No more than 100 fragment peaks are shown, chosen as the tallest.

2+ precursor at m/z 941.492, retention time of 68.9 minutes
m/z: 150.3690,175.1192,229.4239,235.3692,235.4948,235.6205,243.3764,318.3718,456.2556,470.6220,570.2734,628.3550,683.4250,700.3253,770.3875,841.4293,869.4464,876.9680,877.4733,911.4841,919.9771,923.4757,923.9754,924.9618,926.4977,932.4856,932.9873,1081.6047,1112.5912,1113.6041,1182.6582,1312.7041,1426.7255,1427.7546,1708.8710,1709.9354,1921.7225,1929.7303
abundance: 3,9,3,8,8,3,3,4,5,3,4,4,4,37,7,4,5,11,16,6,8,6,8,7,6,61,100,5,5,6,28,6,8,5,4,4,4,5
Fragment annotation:
y1	175.12
b4	456.26
y5	570.27
b6	700.33
y7	770.39
y16++	876.97
y16++ 13C	877.47
p-H2O++	932.49
p-H2O++ 13C	932.99
y10	1081.60
b10	1112.59
b10 13C	1113.60
y11	1182.66
b12	1312.70
y13	1426.73
Best match: EAVREDTVLVSIGHSNR (confidence 0.99)
Modified residues: none
Elemental formula: C78H132N26O28
Theoretical neutral mass: 1880.9704 Da
Share of listed intensity explained: 73%
Backbone bonds with an ion: 7 of 16
From protein: Cysteine desulfurase (ENJ61_02880, A0A7C5L2T9)
Species: Aquifex aeolicus
Precursor neutral mass: 1880.969 Da

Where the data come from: Sample source (organism): Aquifex aeolicus. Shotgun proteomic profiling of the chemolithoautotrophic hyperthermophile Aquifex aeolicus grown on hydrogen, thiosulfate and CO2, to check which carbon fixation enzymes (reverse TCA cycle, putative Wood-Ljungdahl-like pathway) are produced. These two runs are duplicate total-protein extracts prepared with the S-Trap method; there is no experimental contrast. Sample details: strain: VF5; material: cells; medium: SME mineral medium with H2/CO2 and thiosulfate; time: late exponential phase; extract: soluble fraction. Digestion enzyme: trypsin. Instrument: Q Exactive; fragmentation: HCD.